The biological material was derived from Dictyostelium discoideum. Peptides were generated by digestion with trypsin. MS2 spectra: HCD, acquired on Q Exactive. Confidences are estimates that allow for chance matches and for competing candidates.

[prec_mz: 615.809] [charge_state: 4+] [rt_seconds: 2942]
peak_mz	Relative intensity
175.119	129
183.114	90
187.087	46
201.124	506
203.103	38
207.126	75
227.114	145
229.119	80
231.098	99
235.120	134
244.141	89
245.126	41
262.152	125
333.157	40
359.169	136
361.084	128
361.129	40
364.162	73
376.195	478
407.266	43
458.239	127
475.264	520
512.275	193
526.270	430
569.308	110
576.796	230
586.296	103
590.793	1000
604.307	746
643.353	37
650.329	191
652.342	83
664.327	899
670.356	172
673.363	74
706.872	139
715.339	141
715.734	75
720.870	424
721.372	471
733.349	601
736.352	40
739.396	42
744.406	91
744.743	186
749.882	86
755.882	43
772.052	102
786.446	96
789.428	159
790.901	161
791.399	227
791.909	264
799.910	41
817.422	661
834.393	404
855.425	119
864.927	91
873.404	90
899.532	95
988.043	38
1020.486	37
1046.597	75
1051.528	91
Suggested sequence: SRPVETFPHEFLWTEEVNSR
P(correct): 99%
Alternatives: n/a
Calculated monoisotopic mass: 2459.1870 Da | Species: Dictyostelium discoideum | Neutral mass: 2459.207 Da | Residues whose order the peaks leave open: S1-R2, P3-E5, P8-H9
Peak labels: 175.12 = y1 | 201.12 = int. VE-CO | 203.10 = int. ET-CO | 207.13 = int. PH-CO | 227.11 = b2-NH3 | 229.12 = int. VE | 231.10 = int. ET | 235.12 = int. PH | 244.14 = b2 | 245.13 = y2-NH3 | 262.15 = y2 | 359.17 = y3-NH3 | 364.16 = int. PHE | 376.20 = y3 | 458.24 = y4-NH3 | 475.26 = y4 | 526.27 = b9^2 | 569.31 = b5 | 586.30 = y5-H2O | 590.79 = b10^2 | 604.31 = y5 | 652.34 = b6-H2O | 664.33 = b11^2 | 670.36 = b6 | 715.34 = y6-H2O | 720.87 = b12^2 | 721.37 = b12^2 iso1 | 733.35 = y6 | 789.43 = a7 | 817.42 = b7 | 834.39 = y7 | 855.43 = b14-H2O^2 | 1020.49 = y8 | 1051.53 = b9